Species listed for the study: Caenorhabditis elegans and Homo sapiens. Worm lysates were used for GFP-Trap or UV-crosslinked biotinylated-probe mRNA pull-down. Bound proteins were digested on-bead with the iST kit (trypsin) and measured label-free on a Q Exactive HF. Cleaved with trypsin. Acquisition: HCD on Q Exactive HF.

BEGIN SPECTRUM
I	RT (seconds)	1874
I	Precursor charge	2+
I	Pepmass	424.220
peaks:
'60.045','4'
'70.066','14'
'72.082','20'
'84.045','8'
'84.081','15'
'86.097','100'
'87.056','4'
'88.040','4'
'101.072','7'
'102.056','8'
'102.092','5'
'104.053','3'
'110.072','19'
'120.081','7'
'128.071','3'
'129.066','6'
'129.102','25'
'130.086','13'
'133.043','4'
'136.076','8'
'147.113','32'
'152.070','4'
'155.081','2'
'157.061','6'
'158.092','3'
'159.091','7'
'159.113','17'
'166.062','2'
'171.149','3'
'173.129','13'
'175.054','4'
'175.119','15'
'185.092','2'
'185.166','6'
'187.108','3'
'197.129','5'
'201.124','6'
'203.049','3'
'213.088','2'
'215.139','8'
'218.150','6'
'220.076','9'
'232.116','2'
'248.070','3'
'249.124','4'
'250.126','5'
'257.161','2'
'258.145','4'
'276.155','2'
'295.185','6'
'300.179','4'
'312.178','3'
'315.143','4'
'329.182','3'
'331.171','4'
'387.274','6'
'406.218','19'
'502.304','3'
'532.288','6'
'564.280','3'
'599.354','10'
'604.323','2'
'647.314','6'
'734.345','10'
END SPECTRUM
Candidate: LSDWQAK, 98%
PTMs: none | Formula: C38H58N10O12 | Share of listed intensity explained: 48% | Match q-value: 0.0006 | From protein: Eukaryotic translation initiation factor 3 subunit A (egl-45, P34339)
What each peak is: 86.097 [imm L/I], 147.113 [y1], 129.102 [y1-H2O], 84.081 [imm K-NH3], 130.086 [y1-NH3], 173.129 [a2], 734.345 [y6], 84.045 [imm Q-NH3], 101.072 [imm Q], 159.091 [imm W], 218.150 [y2], 201.124 [b2], 532.288 [y4], 647.314 [y5], 60.045 [imm S], 88.040 [imm D], 329.182 [y3-NH3]